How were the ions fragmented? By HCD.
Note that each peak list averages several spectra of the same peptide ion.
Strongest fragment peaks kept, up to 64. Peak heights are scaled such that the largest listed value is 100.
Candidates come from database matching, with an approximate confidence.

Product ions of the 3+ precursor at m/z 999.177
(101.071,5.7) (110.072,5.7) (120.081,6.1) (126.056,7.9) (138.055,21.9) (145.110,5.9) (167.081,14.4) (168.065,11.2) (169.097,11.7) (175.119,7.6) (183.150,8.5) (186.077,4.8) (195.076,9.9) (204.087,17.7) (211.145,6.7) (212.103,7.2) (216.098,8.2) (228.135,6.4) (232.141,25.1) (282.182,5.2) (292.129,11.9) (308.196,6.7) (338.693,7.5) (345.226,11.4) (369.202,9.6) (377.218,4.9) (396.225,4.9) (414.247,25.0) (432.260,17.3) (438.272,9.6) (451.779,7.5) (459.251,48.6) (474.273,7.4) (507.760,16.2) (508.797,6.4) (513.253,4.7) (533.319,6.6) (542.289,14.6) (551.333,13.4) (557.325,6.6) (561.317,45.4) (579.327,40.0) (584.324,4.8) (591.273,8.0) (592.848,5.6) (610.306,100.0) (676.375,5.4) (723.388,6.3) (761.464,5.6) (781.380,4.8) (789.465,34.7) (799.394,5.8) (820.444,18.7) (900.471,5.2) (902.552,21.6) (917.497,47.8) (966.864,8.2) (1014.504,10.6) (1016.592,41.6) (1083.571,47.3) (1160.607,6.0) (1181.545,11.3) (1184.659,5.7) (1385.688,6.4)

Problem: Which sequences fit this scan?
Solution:
1. [iTRAQ4plex]-SLSFPILNPALSQSSQPS[Phospho]PPLPGSHGR, probability 0.99

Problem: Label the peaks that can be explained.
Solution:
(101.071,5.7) [imm(Q)] (110.072,5.7) [imm(H)] (120.081,6.1) [imm(F)] (126.056,7.9) [unknown] (138.055,21.9) [unknown] (145.110,5.9) [whole tag] (167.081,14.4) [unknown] (168.065,11.2) [unknown] (169.097,11.7) [PA internal] (175.119,7.6) [y1] (183.150,8.5) [PI-CO internal] (186.077,4.8) [unknown] (195.076,9.9) [unknown] (204.087,17.7) [unknown] (211.145,6.7) [PI internal] (212.103,7.2) [NP internal] (216.098,8.2) [SQ internal] (228.135,6.4) [LN internal] (232.141,25.1) [b1] (282.182,5.2) [PAL internal] (292.129,11.9) [unknown] (308.196,6.7) [PPL internal] (338.693,7.5) [unknown] (345.226,11.4) [b2] (369.202,9.6) [y3] (377.218,4.9) [unknown] (396.225,4.9) [LNPA internal] (414.247,25.0) [b3-H2O] (432.260,17.3) [b3] (438.272,9.6) [PILN internal] (451.779,7.5) [unknown] (459.251,48.6) [y9++] (474.273,7.4) [unknown] (507.760,16.2) [unknown] (508.797,6.4) [unknown] (513.253,4.7) [y5] (533.319,6.6) [unknown] (542.289,14.6) [y11-H3PO4++] (551.333,13.4) [a4] (557.325,6.6) [unknown] (561.317,45.4) [b4-H2O] (579.327,40.0) [b4] (584.324,4.8) [unknown] (591.273,8.0) [y11++] (592.848,5.6) [unknown] (610.306,100.0) [y6] (676.375,5.4) [b5] (723.388,6.3) [y7] (761.464,5.6) [a6] (781.380,4.8) [unknown] (789.465,34.7) [b6] (799.394,5.8) [unknown] (820.444,18.7) [y8] (900.471,5.2) [y9-NH3] (902.552,21.6) [b7] (917.497,47.8) [y9] (966.864,8.2) [unknown] (1014.504,10.6) [unknown] (1016.592,41.6) [b8] (1083.571,47.3) [y11-H3PO4] (1160.607,6.0) [unknown] (1181.545,11.3) [y11] (1184.659,5.7) [unknown] (1385.688,6.4) [y14-H3PO4]

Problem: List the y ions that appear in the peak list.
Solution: y1, y3, y5, y6, y7, y8, y9 and y11.

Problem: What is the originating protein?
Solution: RING finger protein 214 (Rnf214, Q8BFU3), residues 483 to 509.